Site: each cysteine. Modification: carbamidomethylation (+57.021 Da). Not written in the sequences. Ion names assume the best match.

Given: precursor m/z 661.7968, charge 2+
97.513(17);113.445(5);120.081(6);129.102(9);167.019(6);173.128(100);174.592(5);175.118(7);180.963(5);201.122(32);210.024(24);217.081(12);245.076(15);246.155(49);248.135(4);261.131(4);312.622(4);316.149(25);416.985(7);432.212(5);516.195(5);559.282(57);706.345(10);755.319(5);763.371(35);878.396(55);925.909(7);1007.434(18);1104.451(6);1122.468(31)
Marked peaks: 175.118 -> y1 +R; 246.155 -> y2 +A; 559.282 -> y5 +PTD; 706.345 -> y6 +F; 763.371 -> y7 +G; 878.396 -> y8 +N(+0.98); 1007.434 -> y9 +E; 1122.468 -> y10 +D; 201.122 -> b2 +SL; 316.149 -> b3 +D; 1104.451 -> y10-18; 173.128 -> a2; 217.081 -> TD internal; 245.076 -> DE internal; 120.081 -> Imm-F
Best hit: SLDEN(+0.98)GFPTDAR (99%)
Monoisotopic mass: 1321.5786 Da | Mass error: +0.3 ppm | Matched intensity: 80% | Bond coverage: 8 of 11 | Residues the ladder does not order: S1-L2, P8-D10

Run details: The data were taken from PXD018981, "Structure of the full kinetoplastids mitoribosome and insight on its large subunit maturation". Organisms in this study: Leishmania tarentolae and Trypanosoma cruzi cruzi. The digest was prepared with trypsin. Instrument | Q Exactive.